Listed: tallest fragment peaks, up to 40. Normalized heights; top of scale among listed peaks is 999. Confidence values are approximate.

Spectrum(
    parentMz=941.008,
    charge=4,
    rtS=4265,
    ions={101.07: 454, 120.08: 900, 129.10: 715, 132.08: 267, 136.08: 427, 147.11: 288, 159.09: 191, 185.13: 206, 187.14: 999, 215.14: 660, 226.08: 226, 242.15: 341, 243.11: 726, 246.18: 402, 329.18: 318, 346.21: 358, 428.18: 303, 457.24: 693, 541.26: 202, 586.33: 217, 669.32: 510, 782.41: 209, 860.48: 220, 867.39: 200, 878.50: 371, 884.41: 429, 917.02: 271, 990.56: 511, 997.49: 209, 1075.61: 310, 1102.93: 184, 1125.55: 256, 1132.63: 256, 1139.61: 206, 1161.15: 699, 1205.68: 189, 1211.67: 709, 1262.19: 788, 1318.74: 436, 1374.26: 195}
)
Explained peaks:
y1+ 147.11
y2+ 246.18
y7+ 878.50
y10+ 1205.68
y15++ 860.48
y16++ 917.02
y17++ 990.56
y19++ 1075.61
y20++ 1132.63
y21++ 1161.15
y22++ 1211.67
y23++ 1262.19
y24++ 1318.74
b2+ 215.14
b3+ 329.18
b4+ 457.24
b6+ 669.32
b8+ 884.41
b9+ 997.49
b10+ 1125.55
y1-H2O+ 129.10
y25-NH3++ 1374.26
b8-NH3+ 867.39
a2+ 187.14
internal QL 242.15
internal NQ 243.11
internal QPDS 428.18
internal PDSQL 541.26
imm. Q 101.07
imm. F 120.08
Rank 1: TLNQPDSQLQLTTGNGLFLSEGLKLVDKFLEDVK
Probability correct: 99%
Elemental formula: C168H274N42O55 | Explained intensity: 84% | Bonds covered: 19 of 33 | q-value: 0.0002 | Source protein: Alpha-1-antitrypsin (SERPINA1, P01009) | Protein's organism: Homo sapiens | Residues the ladder does not order: T1-L2, P5-D6, S7-Q8, G16-L17, S20-K24, L25-D27, K28-D32

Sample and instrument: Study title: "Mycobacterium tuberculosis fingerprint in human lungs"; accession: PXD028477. Organisms in this study: Homo sapiens and Mycobacterium tuberculosis H37Rv. The proteins had been digested by trypsin. Acquired on Q Exactive HF-X.